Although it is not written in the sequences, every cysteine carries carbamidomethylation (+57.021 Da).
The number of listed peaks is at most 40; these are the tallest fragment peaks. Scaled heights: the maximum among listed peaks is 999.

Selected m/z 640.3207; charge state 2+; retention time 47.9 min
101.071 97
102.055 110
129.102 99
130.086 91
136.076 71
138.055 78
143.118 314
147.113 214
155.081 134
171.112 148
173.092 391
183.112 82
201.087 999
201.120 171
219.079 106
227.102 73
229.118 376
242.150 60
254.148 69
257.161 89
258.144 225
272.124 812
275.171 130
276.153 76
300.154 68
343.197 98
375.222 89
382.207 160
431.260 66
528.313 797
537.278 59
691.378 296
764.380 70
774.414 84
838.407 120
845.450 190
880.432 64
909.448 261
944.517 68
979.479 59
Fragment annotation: y1 at 147.113 | y2 at 275.171 | y4 at 431.260 | y5 at 528.313 | y6 at 691.378 | y7 at 838.407 | y8 at 909.448 | b2 at 201.087 | b3 at 272.124 | y1-H2O at 129.102 | y1-NH3 at 130.086 | y2-H2O at 257.161 | y2-NH3 at 258.144 | y7-CH4SO at 774.414 | y8-CH4SO at 845.450 | y9-CH4SO at 944.517 | a2 at 173.092 | internal AV-CO at 143.118 | internal PG at 155.081 | internal AV at 171.112 | internal AM(+15.99) at 219.079 | internal AVA at 242.150 | internal PGV at 254.148 | internal EAV at 300.154 | internal PGVQ at 382.207 | imm. Q at 101.071 | imm. E at 102.055 | imm. Y at 136.076
Best hit: AEAVAM(+15.99)YPGVQK (confidence 99%)
Modified residues: oxidation on M6
Elemental formula: C56H90N14O18S
Calculated mass: 1278.6278 Da
Intensity explained: 83%
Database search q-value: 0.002
Measured neutral mass: 1278.627 Da

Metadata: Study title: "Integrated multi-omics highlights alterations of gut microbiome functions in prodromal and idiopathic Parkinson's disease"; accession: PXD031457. Multi-omics study (metagenomics, metatranscriptomics, metabolomics and metaproteomics) of fecal microbiomes from people with Parkinson's disease, people with idiopathic REM sleep behaviour disorder (a prodrome of Parkinson's disease) and healthy controls. These runs are label-free metaproteomics of stool samples, aimed at functional differences of the gut microbiome between the groups. Sample conditions: organism: human gut metagenome; material: feces; clinical group: idiopathic REM sleep behaviour disorder. Peptides were generated by digestion with trypsin. Source instrument: Q Exactive HF.